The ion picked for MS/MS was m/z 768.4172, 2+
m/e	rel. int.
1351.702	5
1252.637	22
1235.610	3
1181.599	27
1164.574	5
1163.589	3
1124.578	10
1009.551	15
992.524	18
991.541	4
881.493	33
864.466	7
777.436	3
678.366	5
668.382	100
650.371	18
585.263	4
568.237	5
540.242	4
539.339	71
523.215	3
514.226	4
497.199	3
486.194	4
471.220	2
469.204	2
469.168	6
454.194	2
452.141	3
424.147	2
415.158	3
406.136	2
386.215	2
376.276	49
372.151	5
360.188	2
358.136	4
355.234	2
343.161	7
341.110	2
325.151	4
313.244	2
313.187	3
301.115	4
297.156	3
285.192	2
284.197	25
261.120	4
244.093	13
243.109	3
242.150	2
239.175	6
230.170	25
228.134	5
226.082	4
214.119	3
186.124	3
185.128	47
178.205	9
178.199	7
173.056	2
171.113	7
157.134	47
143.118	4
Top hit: AIVAGDQNVEYK[+229.1629]
Confidence in the match: 0.99
Mods: a TMT 6/10/11-plex tag on K12 | Mass error: +0.3 ppm | Bond coverage: 9 of 11 | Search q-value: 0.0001 | Protein match: Four and a half LIM domains protein 1 (Fhl1, P97447) | Residues: 107-118 | Species: Mus musculus | Observed mass: 1534.820 Da | Stretches of unproven order: A1-I2, N8-V9
Ions assigned: 143.118: internal VA-CO; 157.134: a2; 171.113: internal VA; 173.056: internal GD; 185.128: b2; 186.124: internal NV-CO; 214.119: internal NV; 228.134: internal VAG; 230.170: cleaved tag; 243.109: internal QN; 244.093: internal DQ; 284.197: b3; 301.115: internal GDQ; 325.151: internal NVE-H2O; 343.161: internal NVE; 355.234: b4; 358.136: internal DQN; 372.151: internal AGDQ; 376.276: y1; 415.158: internal GDQN; 471.220: internal QNVE; 539.339: y2; 650.371: y3-H2O; 668.382: y3; 864.466: y5-NH3; 881.493: y5; 991.541: y6-H2O; 992.524: y6-NH3; 1009.551: y6; 1124.578: y7; 1163.589: y8-H2O; 1164.574: y8-NH3; 1181.599: y8; 1235.610: y9-NH3; 1252.637: y9; 1351.702: y10

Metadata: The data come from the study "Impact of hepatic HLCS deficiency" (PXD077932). Biological source: Mus musculus. Experimental condition: run type: fraction series; material: liver; genotype: Hlcs floxed; time: 24 h fasted; tmt mix: eGFP-injected control and iCre-injected Hlcs liver knockout; fraction: 10. Cleaved with trypsin. Recorded with HCD fragmentation (instrument: Orbitrap Fusion Lumos).